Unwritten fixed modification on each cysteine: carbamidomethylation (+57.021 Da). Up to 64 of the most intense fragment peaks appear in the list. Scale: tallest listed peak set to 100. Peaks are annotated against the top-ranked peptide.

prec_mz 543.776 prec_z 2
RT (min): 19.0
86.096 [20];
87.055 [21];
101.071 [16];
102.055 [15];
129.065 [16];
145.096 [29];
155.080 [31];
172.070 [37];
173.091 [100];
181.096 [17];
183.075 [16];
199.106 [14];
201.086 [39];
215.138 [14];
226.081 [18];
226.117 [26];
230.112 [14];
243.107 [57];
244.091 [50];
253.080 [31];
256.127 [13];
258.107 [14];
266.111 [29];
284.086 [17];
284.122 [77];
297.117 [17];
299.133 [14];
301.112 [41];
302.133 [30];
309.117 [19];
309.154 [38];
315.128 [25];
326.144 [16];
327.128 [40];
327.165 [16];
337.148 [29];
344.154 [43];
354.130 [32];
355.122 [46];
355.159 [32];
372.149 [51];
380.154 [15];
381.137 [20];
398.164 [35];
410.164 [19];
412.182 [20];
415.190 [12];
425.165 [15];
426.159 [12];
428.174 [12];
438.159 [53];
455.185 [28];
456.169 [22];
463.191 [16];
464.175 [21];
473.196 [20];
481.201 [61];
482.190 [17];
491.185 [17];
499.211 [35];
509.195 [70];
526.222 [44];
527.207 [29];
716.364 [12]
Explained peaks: 716.364 (y_7) | 215.138 (a_2) | 86.096 (immonium L/I) | 101.071 (immonium Q) | 102.055 (immonium E)
Call: LEQAQAAAER
Match probability: 45%
Measured neutral mass: 1085.537 Da

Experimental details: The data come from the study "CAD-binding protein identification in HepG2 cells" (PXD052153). The sample comes from Homo sapiens. Sample details: strain: HepG2; material: cell lysate; genotype: stable expression of FLAG-tagged CAD; treatment: pull-down with bait FLAG-CAD; extract: anti-FLAG M2 affinity purification, on-bead tryptic digest. The proteins underwent trypsin digestion. Instrument used: Q Exactive. Fragmentation used: HCD.